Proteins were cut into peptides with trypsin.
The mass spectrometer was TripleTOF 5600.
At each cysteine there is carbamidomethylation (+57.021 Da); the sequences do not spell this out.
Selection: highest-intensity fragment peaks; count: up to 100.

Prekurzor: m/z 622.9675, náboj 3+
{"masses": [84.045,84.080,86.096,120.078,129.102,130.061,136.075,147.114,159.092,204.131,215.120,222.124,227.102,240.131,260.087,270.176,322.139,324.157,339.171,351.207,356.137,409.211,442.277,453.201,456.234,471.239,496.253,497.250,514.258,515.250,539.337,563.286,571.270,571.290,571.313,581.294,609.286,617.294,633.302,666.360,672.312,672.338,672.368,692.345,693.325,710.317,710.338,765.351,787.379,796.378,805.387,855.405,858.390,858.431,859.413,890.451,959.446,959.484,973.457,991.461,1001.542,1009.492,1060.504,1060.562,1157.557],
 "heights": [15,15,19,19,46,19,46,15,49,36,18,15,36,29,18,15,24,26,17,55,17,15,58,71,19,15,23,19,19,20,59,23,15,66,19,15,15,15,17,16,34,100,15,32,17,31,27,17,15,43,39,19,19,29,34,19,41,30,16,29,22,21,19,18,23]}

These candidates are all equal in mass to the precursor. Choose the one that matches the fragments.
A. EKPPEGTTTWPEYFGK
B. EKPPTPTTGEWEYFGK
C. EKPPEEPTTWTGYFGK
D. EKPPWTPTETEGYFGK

EKPPEEPTTWTGYFGK, choice C. b and y ions that find a matching peak: 7 for A, 6 for B, 14 for C and 6 for D.

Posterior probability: 99%
Ions assigned:
Imm-E-H2O: 84.045
Imm-K-NH3: 84.080
Imm-F: 120.078
y1-H2O: 129.102
Imm-Y: 136.075
y1: 147.114
Imm-W: 159.092
y2: 204.131
internal-PE: 227.102
b2-H2O: 240.131
internal-TGY: 322.139
internal-PPE: 324.157
y3: 351.207
internal-PPEE: 453.201
y4-H2O: 496.253
y4: 514.258
b5-H2O: 563.286
y5: 571.290
b5: 581.294
precursor-NH3+++: 617.294
y6: 672.338
b6: 710.338
y14-H2O++: 796.378
y14++: 805.387
y7: 858.431
y8: 959.446
b9-H2O: 991.461
b9: 1009.492
y9: 1060.504
y10: 1157.557